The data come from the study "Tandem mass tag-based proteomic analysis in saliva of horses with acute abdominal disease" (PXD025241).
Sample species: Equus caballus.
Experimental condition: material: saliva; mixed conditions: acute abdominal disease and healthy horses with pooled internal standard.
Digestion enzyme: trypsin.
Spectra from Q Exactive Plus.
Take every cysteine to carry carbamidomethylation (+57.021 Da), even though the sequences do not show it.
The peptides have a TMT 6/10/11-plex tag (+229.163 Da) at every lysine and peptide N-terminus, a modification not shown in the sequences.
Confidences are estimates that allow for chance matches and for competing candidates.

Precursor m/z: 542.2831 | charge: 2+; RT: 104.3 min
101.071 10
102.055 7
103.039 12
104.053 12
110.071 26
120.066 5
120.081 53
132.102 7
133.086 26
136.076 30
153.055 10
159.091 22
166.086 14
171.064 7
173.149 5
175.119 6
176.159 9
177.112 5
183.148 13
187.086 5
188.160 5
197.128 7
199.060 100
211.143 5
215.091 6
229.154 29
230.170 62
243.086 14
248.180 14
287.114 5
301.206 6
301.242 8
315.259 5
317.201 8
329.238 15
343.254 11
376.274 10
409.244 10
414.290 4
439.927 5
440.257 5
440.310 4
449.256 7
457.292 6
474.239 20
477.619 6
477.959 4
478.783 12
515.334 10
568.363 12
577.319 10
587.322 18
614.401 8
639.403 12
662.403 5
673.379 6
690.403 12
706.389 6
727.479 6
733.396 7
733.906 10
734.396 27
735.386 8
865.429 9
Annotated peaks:
  120.066 y1 +T
  474.239 b2 +ED
  587.322 b3 +I
  734.396 b4 +F
  865.429 b5 +M
  102.055 y1-18
  104.053 immonium M
  120.081 immonium F
  230.170 intact tag
Peptide: EDIFMVT
Confidence: 55%
Precursor neutral mass: 1082.552 Da